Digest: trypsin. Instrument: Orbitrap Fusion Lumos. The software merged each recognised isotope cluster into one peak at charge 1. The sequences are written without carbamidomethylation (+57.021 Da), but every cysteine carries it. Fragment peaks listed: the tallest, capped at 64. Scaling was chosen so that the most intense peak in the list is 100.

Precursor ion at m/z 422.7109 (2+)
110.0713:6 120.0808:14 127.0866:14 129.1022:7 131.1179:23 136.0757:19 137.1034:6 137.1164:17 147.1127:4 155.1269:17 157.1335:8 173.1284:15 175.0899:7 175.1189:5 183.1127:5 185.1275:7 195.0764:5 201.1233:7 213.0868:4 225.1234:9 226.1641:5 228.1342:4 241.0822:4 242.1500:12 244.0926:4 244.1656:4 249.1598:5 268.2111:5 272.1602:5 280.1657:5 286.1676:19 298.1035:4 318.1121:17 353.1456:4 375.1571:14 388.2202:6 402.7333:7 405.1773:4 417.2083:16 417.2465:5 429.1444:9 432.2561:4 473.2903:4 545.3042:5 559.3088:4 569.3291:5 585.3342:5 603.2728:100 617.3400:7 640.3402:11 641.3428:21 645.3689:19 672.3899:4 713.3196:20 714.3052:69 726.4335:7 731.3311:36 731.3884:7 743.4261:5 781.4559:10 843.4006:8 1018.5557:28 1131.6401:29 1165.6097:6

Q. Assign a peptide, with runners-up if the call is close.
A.
1. LQGEMMK[Label:13C(6)15N(2)]	99%

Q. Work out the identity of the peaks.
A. y1 (155.1269), y2 (286.1676), y3 (417.2083), y5 (603.2728), y6 (731.3311), b2 (242.1500), y1-H2O (137.1164), y6-H2O (713.3196), y6-NH3 (714.3052), b2-NH3 (225.1234), int. GEM (318.1121)